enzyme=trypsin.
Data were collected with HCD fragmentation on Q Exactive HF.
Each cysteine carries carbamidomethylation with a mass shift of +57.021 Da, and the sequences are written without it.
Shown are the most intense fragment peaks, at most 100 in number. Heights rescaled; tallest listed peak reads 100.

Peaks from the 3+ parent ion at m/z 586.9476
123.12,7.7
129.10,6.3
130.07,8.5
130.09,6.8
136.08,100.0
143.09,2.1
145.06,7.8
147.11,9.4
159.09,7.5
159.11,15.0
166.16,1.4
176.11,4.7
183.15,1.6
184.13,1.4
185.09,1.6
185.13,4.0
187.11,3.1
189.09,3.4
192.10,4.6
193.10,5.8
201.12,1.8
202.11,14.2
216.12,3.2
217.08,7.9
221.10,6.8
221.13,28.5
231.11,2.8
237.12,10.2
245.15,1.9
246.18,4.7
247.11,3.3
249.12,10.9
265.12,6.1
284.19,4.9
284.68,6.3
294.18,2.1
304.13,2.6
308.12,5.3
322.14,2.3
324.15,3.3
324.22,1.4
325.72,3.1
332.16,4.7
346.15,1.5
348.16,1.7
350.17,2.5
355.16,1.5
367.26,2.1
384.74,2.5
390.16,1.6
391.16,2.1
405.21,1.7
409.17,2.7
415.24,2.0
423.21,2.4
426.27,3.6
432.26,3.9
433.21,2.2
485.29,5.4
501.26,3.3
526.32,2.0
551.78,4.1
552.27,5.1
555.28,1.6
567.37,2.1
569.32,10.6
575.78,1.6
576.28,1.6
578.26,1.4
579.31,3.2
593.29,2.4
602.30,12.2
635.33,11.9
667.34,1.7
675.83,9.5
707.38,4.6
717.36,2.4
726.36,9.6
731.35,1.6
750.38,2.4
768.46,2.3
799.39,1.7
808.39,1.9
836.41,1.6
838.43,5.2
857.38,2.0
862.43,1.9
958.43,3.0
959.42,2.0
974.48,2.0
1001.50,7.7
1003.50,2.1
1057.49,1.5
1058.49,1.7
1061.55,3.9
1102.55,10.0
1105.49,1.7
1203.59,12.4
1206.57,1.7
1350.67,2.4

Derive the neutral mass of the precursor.
Taking the proton mass 1.00728 off the m/z and then multiplying by 3 gives 1757.821 Da.

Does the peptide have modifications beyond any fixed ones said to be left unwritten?
The answer is no.

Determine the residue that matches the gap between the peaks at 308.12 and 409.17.
The gap equals 101.05 and corresponds to threonine (T), which has a residue mass of 101.05.

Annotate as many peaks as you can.
y1-H2O at 129.10, y1-NH3 at 130.09, immonium Y at 136.08, b2 at 145.06, y1 at 147.11, immonium W at 159.09, y2 at 246.18, int. GYT-H2O at 304.13, b3 at 308.12, int. GYT at 322.14, b4-H2O at 391.16, b4 at 409.17, y3-NH3 at 415.24, int. HWV at 423.21, y3 at 432.26, y4 at 569.32, y10++ at 675.83, y11-H2O++ at 717.36, y11++ at 726.36, y12-NH3++ at 799.39, y13++ at 836.41, y10 at 1350.67

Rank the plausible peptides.
SGYTLTSYWMHWVK
Posterior probability: 0.99

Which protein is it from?
HC protein (HC, A0A0C6E3V3), residues 44 to 57.

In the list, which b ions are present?
b2, b3 and b4.

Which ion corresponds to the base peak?
The annotation at m/z 136.08 is immonium Y, which stands for the immonium ion of tyrosine.